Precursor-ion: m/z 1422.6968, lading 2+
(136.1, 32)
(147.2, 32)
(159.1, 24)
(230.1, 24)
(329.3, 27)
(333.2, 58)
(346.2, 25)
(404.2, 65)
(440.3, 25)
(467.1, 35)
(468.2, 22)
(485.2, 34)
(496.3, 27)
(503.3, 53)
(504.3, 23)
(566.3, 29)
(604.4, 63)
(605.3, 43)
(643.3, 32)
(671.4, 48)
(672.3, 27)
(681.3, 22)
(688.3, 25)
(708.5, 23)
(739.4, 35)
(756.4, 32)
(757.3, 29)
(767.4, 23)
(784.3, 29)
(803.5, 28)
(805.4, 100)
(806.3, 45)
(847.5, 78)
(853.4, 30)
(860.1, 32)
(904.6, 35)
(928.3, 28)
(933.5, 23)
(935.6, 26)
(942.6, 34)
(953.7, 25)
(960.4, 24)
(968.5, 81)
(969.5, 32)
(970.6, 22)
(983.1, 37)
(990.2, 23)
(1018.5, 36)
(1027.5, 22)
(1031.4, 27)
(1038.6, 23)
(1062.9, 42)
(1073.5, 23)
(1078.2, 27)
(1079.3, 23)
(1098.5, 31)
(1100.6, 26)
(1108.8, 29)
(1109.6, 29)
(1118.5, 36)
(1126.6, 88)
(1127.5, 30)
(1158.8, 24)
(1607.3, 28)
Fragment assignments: none made
First choice: no peptide assigned
Neutral mass: 2843.379 Da

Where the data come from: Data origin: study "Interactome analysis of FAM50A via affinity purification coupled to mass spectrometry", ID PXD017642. Sample from Homo sapiens. Sample details: strain: HEK-293T/17; material: cells, whole-cell extract; extract: streptavidin affinity purification, on-bead tryptic digest. Proteolytic enzyme: trypsin. Fragmentation: HCD; instrument: Orbitrap Fusion. Low-resolution MS/MS; allow 0.5 m/z on fragment masses.